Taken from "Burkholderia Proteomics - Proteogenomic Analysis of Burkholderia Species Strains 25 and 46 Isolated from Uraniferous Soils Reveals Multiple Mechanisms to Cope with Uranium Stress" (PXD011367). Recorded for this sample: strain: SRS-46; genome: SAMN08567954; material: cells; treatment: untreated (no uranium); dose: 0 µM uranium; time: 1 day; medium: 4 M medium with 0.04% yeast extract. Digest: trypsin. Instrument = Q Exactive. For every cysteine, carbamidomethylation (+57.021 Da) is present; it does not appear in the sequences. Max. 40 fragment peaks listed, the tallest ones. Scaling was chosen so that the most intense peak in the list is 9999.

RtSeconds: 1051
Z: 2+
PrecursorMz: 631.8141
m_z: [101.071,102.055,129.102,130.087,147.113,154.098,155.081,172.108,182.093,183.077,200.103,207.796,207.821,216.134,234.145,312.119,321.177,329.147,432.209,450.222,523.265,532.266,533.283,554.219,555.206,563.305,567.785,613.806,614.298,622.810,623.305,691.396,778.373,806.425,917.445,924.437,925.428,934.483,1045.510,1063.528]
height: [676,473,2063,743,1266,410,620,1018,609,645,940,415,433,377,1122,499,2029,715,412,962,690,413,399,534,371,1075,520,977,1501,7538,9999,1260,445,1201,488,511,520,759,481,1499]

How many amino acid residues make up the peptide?
11 residues in total.

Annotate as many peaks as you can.
m/z 147.113: y1
m/z 234.145: y2
m/z 321.177: y3
m/z 450.222: y4
m/z 563.305: y5
m/z 691.396: y6
m/z 806.425: y7
m/z 934.483: y8
m/z 1063.528: y9
m/z 532.266: y9 2+
m/z 567.785: y10 2+
m/z 200.103: b2
m/z 329.147: b3
m/z 129.102: y1-H2O
m/z 130.087: y1-NH3
m/z 216.134: y2-H2O
m/z 432.209: y4-H2O
m/z 1045.510: y9-H2O
m/z 523.265: y9-H2O 2+
m/z 182.093: b2-H2O
m/z 183.077: b2-NH3
m/z 312.119: b3-NH3
m/z 554.219: b5-H2O
m/z 555.206: b5-NH3
m/z 924.437: b8-H2O
m/z 925.428: b8-NH3
m/z 101.071: a1
m/z 172.108: a2
m/z 622.810: prec-H2O 2+
m/z 623.305: prec-NH3 2+
m/z 102.055: immonium E

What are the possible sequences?
QAEQDKLESSK
Estimated probability: 0.99

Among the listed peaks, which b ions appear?
b2 and b3.

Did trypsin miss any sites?
1, located after K6.

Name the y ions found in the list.
y1, y2, y3, y4, y5, y6, y7, y8, y9 and y10.